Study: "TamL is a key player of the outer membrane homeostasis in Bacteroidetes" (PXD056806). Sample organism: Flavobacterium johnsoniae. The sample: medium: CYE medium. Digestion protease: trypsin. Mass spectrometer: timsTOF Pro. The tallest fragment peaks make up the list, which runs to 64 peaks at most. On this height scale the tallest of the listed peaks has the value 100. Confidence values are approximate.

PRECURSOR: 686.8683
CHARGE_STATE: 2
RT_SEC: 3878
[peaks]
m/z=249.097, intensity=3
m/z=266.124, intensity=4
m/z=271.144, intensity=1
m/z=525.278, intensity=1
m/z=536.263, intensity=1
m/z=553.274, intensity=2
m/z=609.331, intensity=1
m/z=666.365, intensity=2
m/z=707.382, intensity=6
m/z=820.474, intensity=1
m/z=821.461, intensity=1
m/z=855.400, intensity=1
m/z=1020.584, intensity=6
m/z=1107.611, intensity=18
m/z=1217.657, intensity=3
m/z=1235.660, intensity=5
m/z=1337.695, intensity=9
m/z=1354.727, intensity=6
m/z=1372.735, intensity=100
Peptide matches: {"HQSSLINLFGTR": "probable, 90%"}
Elemental formula: C60H97N19O18 | Calculated mass: 1371.7259 Da | Explained intensity: 88% | Backbone bonds with an ion: 5 of 11 | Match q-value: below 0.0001 | Protein's organism: Flavobacterium johnsoniae | Stretches of unproven order: S4-L5, N7-R12
Identified fragments: b2-NH3 (249.097) | b2 (266.124) | a5 (525.278) | b5 (553.274) | y11-H2O++ (609.331) | b6 (666.365) | y6 (707.382) | y7 (820.474) | y9 (1020.584) | y10 (1107.611) | y11-H2O (1217.657) | y11 (1235.660) | precursor (1372.735)